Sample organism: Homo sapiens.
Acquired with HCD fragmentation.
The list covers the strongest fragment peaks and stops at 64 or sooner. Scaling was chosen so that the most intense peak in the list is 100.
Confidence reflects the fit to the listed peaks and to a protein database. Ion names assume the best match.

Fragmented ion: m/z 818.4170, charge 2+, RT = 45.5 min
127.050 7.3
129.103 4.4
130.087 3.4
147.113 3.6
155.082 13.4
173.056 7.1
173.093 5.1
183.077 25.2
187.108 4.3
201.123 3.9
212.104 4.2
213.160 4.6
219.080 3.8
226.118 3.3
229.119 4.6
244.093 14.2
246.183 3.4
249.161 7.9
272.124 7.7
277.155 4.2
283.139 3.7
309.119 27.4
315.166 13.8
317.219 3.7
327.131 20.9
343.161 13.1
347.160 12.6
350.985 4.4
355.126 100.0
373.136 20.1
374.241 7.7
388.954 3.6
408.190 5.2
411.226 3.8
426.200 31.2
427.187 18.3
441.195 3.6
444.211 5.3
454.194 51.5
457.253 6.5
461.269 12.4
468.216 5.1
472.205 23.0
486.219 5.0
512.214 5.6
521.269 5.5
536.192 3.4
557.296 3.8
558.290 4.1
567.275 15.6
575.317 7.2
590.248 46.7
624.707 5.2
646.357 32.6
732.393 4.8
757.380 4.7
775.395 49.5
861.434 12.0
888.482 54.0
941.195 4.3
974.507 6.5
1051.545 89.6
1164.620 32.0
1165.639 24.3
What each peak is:
ion	m/z
y(1)	147.113
y(2)	246.183
y(3)	317.219
y(4)	374.241
y(5)	461.269
y(6)	575.317
y(7)	646.357
y(8)	775.395
y(9)	888.482
y(10)	1051.545
y(11)	1164.620
b(4)	373.136
b(5)	472.205
b(8)	861.434
y(1)-H2O	129.103
y(1)-NH3	130.087
y(6)-NH3	558.290
y(8)-H2O	757.380
b(2)-H2O	183.077
b(4)-H2O	355.126
b(5)-H2O	454.194
b(6)-H2O	567.275
a(2)	173.093
a(5)	444.211
int. GD	173.056
int. VI	213.160
int. AGD	244.093
int. IY-CO	249.161
int. GDV	272.124
int. IY	277.155
int. SGAV	315.166
int. AGDV	343.161
Best hit: EAGDVIYIEANSGAVK - 99%
Elemental formula: C71H114N18O26
Share of listed intensity explained: 68%
Bond coverage: 12 of 15
Measured neutral mass: 1634.819 Da
Order not fixed by the main ion series: E1-D4